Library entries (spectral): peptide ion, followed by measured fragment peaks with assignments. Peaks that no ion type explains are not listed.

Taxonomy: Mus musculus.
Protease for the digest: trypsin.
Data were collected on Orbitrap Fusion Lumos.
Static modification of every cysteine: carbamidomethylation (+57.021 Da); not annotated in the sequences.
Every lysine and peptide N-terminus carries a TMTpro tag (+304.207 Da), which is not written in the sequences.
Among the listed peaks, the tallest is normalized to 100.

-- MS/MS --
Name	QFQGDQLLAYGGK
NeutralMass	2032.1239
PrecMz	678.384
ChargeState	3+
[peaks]
101.072 ... 23 "imm(Q)";
120.081 ... 58 "imm(F)";
136.076 ... 73 "imm(Y)";
276.136 ... 11 "internal-FQ";
301.114 ... 22 "internal-QGD";
305.216 ... 39 "whole tag";
433.276 ... 97 "b1";
451.321 ... 66 "y1";
508.344 ... 28 "y2";
552.350 ... 17 "a2";
565.365 ... 100 "y3";
580.343 ... 50 "b2";
708.404 ... 58 "b3";
728.430 ... 37 "y4";
799.468 ... 30 "y5";
880.449 ... 41 "b5";
1008.514 ... 78 "b6";
1121.586 ... 13 "b7"
Assignment confidence: 99%

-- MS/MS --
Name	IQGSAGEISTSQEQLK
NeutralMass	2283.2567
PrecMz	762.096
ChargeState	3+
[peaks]
101.072 ... 15 "imm(Q)";
102.056 ... 17 "imm(E)";
161.093 ... 7 "internal-ST-CO";
171.077 ... 9 "internal-ST-H2O";
187.072 ... 14 "internal-GE";
189.088 ... 9 "internal-ST";
216.099 ... 11 "internal-SQ";
240.099 ... 10 "internal-QE-H2O";
258.110 ... 19 "internal-QE";
305.216 ... 14 "whole tag";
345.140 ... 7 "internal-SQE";
390.307 ... 8 "a1";
418.301 ... 35 "b1";
451.324 ... 97 "y1";
546.353 ... 25 "b2";
564.408 ... 48 "y2";
603.379 ... 13 "b3";
662.417 ... 7 "a4";
672.405 ... 12 "b4-H2O";
673.393 ... 5 "b4-NH3";
675.445 ... 11 "y3-NH3";
690.415 ... 27 "b4";
692.463 ... 22 "y3";
803.492 ... 9 "y4-H2O";
818.471 ... 26 "b6";
821.514 ... 18 "y4";
919.521 ... 15 "a7";
932.549 ... 8 "y5-NH3";
947.517 ... 100 "b7";
1060.606 ... 16 "b8";
1129.616 ... 9 "b9-H2O"
Assignment confidence: 99%

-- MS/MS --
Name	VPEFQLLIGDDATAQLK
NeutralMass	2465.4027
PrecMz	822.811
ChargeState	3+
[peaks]
101.071 ... 24 "imm(Q)";
120.081 ... 69 "imm(F)";
173.092 ... 3 "internal-AT";
200.103 ... 3 "internal-AQ";
227.103 ... 7 "internal-PE";
276.134 ... 21 "internal-FQ";
288.084 ... 4 "internal-GDD";
305.216 ... 14 "whole tag";
359.121 ... 4 "internal-GDDA";
376.290 ... 9 "a1";
404.284 ... 84 "b1";
451.322 ... 66 "y1";
502.230 ... 17 "internal-PEFQ";
564.407 ... 36 "y2";
615.316 ... 6 "internal-PEFQL";
630.380 ... 100 "b3";
674.455 ... 3 "y3-H2O";
675.439 ... 10 "y3-NH3";
692.464 ... 17 "y3";
749.454 ... 5 "a4";
763.507 ... 15 "y4";
777.448 ... 38 "b4";
864.551 ... 11 "y5";
905.509 ... 55 "b5";
1018.598 ... 20 "b6";
1131.686 ... 10 "b7"
Assignment confidence: 99%